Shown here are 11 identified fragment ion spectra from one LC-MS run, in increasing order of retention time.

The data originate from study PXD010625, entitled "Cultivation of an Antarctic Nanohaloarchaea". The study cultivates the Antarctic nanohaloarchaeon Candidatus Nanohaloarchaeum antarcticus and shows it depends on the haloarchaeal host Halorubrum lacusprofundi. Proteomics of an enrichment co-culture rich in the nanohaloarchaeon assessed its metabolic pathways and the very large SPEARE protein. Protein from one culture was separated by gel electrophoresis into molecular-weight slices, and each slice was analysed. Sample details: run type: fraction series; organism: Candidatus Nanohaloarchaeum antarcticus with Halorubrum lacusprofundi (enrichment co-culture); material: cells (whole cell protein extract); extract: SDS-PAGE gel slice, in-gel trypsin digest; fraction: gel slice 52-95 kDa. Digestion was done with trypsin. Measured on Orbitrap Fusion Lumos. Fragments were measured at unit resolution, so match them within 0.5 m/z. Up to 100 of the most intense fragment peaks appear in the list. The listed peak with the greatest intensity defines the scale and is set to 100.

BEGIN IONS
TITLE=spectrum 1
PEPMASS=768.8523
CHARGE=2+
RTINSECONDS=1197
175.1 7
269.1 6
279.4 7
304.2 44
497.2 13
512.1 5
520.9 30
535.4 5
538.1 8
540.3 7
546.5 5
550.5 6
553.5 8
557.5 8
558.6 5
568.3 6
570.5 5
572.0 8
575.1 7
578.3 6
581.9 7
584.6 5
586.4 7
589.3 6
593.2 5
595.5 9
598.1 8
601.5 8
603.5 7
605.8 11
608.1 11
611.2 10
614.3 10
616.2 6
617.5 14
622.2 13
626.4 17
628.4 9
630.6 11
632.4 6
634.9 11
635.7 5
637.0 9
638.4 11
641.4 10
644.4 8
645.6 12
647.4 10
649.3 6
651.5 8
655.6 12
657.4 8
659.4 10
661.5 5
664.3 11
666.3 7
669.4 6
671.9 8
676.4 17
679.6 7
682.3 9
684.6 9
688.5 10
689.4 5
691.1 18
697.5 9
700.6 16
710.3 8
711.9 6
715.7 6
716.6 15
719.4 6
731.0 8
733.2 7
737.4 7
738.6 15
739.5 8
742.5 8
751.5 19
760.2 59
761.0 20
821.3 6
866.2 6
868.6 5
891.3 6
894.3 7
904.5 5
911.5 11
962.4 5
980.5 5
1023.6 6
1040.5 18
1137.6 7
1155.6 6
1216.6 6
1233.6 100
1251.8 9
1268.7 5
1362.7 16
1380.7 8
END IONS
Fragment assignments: 175.1 (y1 +R), 304.2 (y2 +E), 911.5 (y8), 1040.5 (y9 +E), 520.9 (y9 2+), 1155.6 (y10 +D), 578.3 (y10 2+), 1268.7 (y11 +L), 634.9 (y11 2+), 700.6 (y12 2+ +M), 269.1 (b2 +HM), 497.2 (b4 +LD), 626.4 (b5 +E), 891.3 (b8 +GHA), 962.4 (b9 +A), 1233.6 (b11 +RD), 617.5 (b11 2+), 1362.7 (b12 +E), 628.4 (y5-H2O), 1023.6 (y9-NH3), 1137.6 (y10-H2O), 1216.6 (b11-NH3), 760.2 (prec-H2O 2+)
Ranking: {"HMLDEGHAARDER": "99%"}

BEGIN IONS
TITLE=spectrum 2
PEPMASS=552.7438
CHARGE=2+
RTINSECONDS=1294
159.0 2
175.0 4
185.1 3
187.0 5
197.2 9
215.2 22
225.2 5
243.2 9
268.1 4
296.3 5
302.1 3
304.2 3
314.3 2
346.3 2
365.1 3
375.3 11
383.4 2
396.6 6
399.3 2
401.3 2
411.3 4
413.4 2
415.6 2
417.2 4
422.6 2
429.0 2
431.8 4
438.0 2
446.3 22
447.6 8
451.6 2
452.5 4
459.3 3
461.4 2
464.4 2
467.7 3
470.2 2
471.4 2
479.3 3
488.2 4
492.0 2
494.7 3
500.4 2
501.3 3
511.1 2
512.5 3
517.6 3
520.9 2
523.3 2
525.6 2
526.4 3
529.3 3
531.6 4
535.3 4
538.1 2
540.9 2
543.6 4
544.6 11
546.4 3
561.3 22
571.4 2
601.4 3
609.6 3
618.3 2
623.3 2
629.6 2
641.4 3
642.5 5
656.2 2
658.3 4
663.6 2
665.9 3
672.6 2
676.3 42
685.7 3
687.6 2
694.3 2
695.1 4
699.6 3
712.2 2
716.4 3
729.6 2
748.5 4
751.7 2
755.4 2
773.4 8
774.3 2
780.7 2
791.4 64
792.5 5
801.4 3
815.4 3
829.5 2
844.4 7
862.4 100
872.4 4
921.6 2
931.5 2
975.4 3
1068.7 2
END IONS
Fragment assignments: 304.2 (y2 +ER), 375.3 (y3 +A), 446.3 (y4 +A), 561.3 (y5 +D), 676.3 (y6 +D), 791.4 (y7 +D), 862.4 (y8 +A), 975.4 (y9 +L), 243.2 (b2 +EL), 801.4 (b8), 844.4 (y8-H2O), 225.2 (b2-H2O), 296.3 (b3-H2O), 411.3 (b4-H2O), 526.4 (b5-H2O), 641.4 (b6-H2O), 215.2 (a2), 544.6 (prec-NH3 2+), 792.5 (y7 13C)
Ranking: {"ELADDDAAER": "99%"}

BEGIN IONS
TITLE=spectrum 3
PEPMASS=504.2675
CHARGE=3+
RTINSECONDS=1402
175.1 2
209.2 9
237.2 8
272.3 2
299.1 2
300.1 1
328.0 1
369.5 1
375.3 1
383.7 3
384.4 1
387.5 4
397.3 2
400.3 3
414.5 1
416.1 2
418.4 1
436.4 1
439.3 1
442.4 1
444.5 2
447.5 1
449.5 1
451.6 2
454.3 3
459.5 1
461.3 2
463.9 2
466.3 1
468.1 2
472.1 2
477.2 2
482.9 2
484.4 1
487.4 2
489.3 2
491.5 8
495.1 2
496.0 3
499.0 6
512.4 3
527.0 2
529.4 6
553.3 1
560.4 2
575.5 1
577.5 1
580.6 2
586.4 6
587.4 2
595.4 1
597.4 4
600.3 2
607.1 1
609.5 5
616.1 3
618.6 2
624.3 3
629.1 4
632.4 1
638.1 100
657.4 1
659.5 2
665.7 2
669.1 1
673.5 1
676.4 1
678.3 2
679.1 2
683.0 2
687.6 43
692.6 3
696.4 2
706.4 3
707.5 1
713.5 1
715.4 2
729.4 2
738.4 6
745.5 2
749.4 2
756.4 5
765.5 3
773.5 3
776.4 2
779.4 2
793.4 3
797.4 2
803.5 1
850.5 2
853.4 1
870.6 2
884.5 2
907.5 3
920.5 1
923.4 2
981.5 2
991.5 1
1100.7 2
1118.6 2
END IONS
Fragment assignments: 175.1 (y1 +R), 529.4 (y4 +PTR), 773.5 (y6 +PF), 609.5 (y11 2+), 638.1 (y12 2+ +G), 687.6 (y13 2+ +V), 237.2 (b2 +HV), 624.3 (b7), 738.4 (b8 +N), 491.5 (b10 2+ +PF), 512.4 (y4-NH3), 756.4 (y6-NH3), 209.2 (a2)
Ranking: {"HVGGTTANPFPTRR": "99%"}

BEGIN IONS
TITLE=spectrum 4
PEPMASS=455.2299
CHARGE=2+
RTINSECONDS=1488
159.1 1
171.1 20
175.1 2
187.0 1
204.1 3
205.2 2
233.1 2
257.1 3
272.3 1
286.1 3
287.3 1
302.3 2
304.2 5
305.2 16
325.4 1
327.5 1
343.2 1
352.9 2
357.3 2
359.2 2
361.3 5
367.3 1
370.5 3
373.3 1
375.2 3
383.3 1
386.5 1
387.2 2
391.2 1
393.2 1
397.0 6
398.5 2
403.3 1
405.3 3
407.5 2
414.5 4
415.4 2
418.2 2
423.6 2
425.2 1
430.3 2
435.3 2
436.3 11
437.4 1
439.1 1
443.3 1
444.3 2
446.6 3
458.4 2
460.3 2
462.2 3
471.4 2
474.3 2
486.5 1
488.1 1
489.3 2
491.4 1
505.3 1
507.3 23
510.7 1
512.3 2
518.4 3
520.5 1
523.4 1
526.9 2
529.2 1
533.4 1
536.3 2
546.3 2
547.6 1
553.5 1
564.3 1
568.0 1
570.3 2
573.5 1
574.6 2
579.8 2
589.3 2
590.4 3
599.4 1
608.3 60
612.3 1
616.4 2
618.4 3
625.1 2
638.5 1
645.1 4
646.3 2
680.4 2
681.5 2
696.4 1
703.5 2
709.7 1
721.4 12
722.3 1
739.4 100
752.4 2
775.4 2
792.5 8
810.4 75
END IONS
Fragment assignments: 204.1 (y2 +GK), 305.2 (y3 +T), 436.3 (y4 +M), 507.3 (y5 +A), 608.3 (y6 +T), 739.4 (y7 +M), 810.4 (y8 +A), 171.1 (b2 +VA), 590.4 (y6-H2O), 721.4 (y7-H2O), 792.5 (y8-H2O), 375.2 (a4), 437.4 (y4 13C), 722.3 (y7-H2O 13C)
Ranking: {"VAMTAMTGK": "99%"}

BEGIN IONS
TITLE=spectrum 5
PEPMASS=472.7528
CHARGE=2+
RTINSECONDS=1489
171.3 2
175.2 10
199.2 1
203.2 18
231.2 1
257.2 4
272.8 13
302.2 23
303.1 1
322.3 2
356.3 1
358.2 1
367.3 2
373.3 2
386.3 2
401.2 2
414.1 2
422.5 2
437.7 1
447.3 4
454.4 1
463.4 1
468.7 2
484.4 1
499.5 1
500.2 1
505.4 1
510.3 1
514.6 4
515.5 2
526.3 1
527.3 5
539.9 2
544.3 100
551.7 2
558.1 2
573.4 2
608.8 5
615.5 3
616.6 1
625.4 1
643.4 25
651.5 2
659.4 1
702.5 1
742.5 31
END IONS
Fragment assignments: 447.3 (y4), 544.3 (y5 +P), 272.8 (y5 2+), 643.4 (y6 +V), 322.3 (y6 2+), 742.5 (y7 +V), 203.2 (b2 +AM), 302.2 (b3 +V), 401.2 (b4 +V), 175.2 (y1 or a2)
Ranking: {"AMVVPGSQR": "99%"}

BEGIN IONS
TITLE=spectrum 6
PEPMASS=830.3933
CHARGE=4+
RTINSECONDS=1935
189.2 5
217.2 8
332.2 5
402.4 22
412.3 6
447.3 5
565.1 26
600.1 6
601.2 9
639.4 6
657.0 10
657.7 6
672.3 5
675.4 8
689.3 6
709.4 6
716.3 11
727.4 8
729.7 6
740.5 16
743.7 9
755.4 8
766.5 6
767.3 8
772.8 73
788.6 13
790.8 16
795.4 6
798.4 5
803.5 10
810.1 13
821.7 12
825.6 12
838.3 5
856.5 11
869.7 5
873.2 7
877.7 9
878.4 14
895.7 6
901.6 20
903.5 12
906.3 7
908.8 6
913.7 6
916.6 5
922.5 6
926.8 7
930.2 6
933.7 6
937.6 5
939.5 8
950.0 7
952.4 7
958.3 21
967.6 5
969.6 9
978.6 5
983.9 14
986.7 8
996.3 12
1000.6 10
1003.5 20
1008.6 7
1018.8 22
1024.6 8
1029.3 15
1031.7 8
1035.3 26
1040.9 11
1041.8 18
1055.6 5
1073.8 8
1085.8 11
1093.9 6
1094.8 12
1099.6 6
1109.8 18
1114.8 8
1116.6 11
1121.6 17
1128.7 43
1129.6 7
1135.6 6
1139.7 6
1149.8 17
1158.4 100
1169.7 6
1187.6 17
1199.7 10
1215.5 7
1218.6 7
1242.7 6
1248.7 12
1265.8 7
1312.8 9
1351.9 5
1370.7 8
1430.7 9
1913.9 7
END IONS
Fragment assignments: 402.4 (y3 +VRK), 675.4 (y6 +ASD), 788.6 (y7 +L), 903.5 (y8 +D), 1031.7 (y9 +K), 1128.7 (y10 +P), 565.1 (y10 2+), 1199.7 (y11 +A), 1312.8 (y12 +L), 657.0 (y12 2+), 869.7 (y15 2+ +YFD), 926.8 (y17 2+ +GG), 983.9 (y18 2+ +N), 1040.9 (y19 2+ +D), 1109.8 (y20 2+ +H), 740.5 (y20 3+), 1158.4 (y21 2+ +P), 772.8 (y21 3+), 877.7 (y24 3+ +TTI), 901.6 (y25 3+ +A), 939.5 (y26 3+ +N), 958.3 (y27 3+ +G), 217.2 (b2 +TD), 332.2 (b3 +D), 447.3 (b4 +D), 689.3 (b7 +GNA), 601.2 (b6-NH3), 672.3 (b7-NH3), 937.6 (b18-H2O 2+), 1135.6 (b22-H2O 2+), 189.2 (a2), 1129.6 (y10 13C)
Ranking: {"TDDDGNATTIPHDNGGYFDLAPKDLASDVRK": "99%"}

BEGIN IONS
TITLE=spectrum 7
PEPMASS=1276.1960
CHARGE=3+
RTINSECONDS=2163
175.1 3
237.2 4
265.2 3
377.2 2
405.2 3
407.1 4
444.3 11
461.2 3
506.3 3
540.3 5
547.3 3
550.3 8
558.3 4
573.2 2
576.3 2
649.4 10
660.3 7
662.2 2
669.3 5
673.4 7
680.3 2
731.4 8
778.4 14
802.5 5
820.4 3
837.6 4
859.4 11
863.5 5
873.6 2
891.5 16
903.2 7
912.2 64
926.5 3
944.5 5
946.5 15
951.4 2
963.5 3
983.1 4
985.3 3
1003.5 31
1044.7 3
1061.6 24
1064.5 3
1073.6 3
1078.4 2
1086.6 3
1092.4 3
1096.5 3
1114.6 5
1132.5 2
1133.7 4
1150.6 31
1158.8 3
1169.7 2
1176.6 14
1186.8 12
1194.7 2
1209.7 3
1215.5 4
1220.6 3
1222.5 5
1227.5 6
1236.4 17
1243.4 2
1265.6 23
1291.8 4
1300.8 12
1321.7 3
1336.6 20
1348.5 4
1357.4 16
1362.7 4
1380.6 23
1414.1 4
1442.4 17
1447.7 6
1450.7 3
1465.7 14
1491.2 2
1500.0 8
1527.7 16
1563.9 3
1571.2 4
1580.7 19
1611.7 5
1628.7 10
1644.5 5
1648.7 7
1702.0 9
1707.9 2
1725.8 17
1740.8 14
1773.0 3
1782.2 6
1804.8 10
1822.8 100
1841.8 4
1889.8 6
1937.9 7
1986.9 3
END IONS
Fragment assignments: 175.1 (y1 +R), 444.3 (y4 +GPD), 573.2 (y5 +E), 660.3 (y6 +S), 731.4 (y7 +A), 802.5 (y8 +A), 859.4 (y9 +G), 946.5 (y10 +S), 1003.5 (y11 +G), 1150.6 (y12 +F), 1265.6 (y13 +D), 1380.6 (y14 +D), 1527.7 (y15 +F), 1628.7 (y16 +T), 1725.8 (y17 +P), 863.5 (y17 2+), 1822.8 (y18 +P), 912.2 (y18 2+), 1937.9 (y19 +D), 1186.8 (y22 2+ +RYD), 1236.4 (y23 2+ +V), 1300.8 (y24 2+ +E), 1357.4 (y25 2+ +L), 1442.4 (y27 2+ +GL), 1500.0 (y28 2+ +D), 1644.5 (y30 2+ +EC[+57.0215]), 1702.0 (y31 2+ +D), 265.2 (b2 +YT), 540.3 (b4 +C[+57.0215]D), 669.3 (b5 +E), 1114.6 (b9), 1227.5 (b10 +L), 1889.8 (b15), 1132.5 (y12-H2O), 1362.7 (y14-H2O), 1804.8 (y18-H2O), 407.1 (b3-H2O), 1986.9 (b16-H2O), 237.2 (a2)
Ranking: {"YTC[+57.0215]DEC[+57.0215]DGLLEVRYDDPPTFDDFGSGAASEGPDR": "99%"}

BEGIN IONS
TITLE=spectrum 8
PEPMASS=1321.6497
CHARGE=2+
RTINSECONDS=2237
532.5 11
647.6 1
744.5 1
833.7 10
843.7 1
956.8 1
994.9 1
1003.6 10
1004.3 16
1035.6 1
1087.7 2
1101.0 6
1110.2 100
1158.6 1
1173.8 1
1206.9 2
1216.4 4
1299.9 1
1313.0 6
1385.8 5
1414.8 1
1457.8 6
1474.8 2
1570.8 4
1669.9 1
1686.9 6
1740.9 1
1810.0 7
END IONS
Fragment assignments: 532.5 (y6), 833.7 (y9 +GED), 1035.6 (y11 +SD), 1474.8 (y14 +PWR), 1686.9 (y16 +VL), 1003.6 (y19 2+ +TFA), 1810.0 (b16), 1173.8 (y12-H2O), 1457.8 (y14-NH3), 1570.8 (y15-NH3), 1101.0 (y21-H2O 2+), 1313.0 (prec-H2O 2+)
Ranking: {"LVPDPDTFAVLPWRSDGEDGSAAAR": "90%"}

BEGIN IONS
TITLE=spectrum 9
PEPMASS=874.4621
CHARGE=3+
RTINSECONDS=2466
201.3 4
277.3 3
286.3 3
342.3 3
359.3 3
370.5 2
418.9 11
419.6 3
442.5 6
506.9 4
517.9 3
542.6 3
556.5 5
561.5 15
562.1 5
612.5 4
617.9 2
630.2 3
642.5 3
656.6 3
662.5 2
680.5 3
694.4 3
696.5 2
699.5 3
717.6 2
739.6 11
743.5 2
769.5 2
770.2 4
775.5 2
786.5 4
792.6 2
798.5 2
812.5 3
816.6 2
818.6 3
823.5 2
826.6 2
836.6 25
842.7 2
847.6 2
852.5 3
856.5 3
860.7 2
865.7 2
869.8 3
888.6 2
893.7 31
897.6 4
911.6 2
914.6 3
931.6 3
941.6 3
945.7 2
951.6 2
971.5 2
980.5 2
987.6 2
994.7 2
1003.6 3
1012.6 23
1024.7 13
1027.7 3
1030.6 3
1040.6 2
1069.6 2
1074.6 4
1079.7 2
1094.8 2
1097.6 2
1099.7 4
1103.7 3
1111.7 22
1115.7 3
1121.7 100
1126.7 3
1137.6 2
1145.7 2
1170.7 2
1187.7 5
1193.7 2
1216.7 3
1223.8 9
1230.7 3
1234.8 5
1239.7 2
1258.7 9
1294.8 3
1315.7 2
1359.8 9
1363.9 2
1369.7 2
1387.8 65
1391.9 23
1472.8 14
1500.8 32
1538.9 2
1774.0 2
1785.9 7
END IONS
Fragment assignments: 442.5 (y4), 642.5 (y6 +SL), 739.6 (y7 +P), 836.6 (y8 +P), 418.9 (y8 2+), 893.7 (y9 +G), 1024.7 (y10 +M), 1121.7 (y11 +P), 561.5 (y11 2+), 1234.8 (y12 +I), 617.9 (y12 2+), 1363.9 (y13 +E), 201.3 (b2 +AE), 656.6 (b6), 769.5 (b7 +L), 826.6 (b8 +G), 897.6 (b9 +A), 1012.6 (b10 +D), 506.9 (b10 2+), 1111.7 (b11 +V), 556.5 (b11 2+), 1258.7 (b12 +F), 630.2 (b12 2+), 1387.8 (b13 +E), 694.4 (b13 2+), 1500.8 (b14 +I), 1785.9 (b17 +PMG), 818.6 (y8-H2O), 1103.7 (y11-H2O), 286.3 (a3), 1359.8 (a13), 1472.8 (a14)
Ranking: {"AELADRLGADVFEIPMGPPSLPGLR": "99%"}

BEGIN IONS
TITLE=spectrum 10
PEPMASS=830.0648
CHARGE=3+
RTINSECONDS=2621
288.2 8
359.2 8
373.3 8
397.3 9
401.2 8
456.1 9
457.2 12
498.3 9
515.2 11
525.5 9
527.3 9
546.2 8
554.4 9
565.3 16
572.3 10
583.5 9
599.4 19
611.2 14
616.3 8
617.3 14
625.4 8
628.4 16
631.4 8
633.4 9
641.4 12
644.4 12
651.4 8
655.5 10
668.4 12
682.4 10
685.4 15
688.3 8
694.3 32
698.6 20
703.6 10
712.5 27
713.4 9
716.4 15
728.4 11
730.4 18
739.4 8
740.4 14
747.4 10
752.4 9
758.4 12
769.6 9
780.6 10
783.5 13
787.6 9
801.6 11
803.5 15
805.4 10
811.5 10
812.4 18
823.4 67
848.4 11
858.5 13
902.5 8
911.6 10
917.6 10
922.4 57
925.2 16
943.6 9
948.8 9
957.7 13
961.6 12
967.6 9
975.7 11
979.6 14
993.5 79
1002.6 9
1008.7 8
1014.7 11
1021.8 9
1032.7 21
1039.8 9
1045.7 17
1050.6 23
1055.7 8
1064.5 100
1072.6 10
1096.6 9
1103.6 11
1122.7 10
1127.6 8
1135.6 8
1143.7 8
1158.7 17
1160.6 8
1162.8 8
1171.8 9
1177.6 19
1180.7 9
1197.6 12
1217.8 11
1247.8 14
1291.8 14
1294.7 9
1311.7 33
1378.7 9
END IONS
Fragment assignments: 565.3 (y4), 694.3 (y5 +E), 823.4 (y6 +E), 922.4 (y7 +V), 993.5 (y8 +A), 1064.5 (y9 +A), 1177.6 (y10 +I), 1291.8 (y11 +N), 902.5 (y15 2+), 288.2 (b3 +TEG), 515.2 (b5 +IN), 628.4 (b6 +I), 685.4 (b7 +G), 848.4 (b8 +Y), 979.6 (b9 +M), 1050.6 (b10 +A), 1197.6 (b11 +F), 599.4 (b11 2+), 1311.7 (b12 +N), 805.4 (y6-H2O), 498.3 (b5-NH3), 373.3 (a4), 401.2 (b4 or y3-NH3)
Ranking: {"TEGINIGYMAFNIAAVEEFQDR": "99%"}

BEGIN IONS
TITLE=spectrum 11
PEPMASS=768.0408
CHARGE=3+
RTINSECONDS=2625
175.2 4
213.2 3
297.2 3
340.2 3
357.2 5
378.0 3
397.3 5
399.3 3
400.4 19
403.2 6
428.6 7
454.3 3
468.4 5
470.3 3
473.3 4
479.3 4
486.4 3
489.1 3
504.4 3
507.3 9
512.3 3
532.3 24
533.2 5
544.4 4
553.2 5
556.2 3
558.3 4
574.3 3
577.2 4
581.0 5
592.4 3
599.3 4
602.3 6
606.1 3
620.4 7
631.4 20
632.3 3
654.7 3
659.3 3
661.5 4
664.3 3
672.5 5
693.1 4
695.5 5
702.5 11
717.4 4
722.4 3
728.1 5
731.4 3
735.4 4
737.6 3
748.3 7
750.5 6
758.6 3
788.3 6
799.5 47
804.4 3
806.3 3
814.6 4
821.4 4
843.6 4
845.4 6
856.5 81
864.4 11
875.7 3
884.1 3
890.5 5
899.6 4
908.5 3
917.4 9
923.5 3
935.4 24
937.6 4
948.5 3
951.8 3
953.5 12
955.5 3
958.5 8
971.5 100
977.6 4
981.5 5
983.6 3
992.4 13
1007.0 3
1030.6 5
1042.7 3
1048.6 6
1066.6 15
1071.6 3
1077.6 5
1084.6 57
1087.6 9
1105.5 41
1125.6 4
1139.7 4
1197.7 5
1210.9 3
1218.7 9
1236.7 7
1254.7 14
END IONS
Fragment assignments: 175.2 (y1 +R), 403.2 (y3 +LD), 532.3 (y4 +E), 631.4 (y5 +V), 702.5 (y6 +A), 799.5 (y7 +P), 400.4 (y7 2+), 856.5 (y8 +G), 971.5 (y9 +D), 1084.6 (y10 +L), 1197.7 (y11 +I), 1254.7 (y12 +G), 507.3 (b4), 620.4 (b5 +I), 864.4 (b7 +ED), 935.4 (b8 +A), 1048.6 (b9 +L), 1105.5 (b10 +G), 1218.7 (b11 +I), 953.5 (y9-H2O), 1066.6 (y10-H2O), 602.3 (b5-H2O), 731.4 (b6-H2O), 917.4 (b8-H2O), 1087.6 (b10-H2O), 533.2 (y4 13C), 632.3 (y5 13C)
Ranking: {"FDDEIEDALGILDGPAVELDR": "99%"}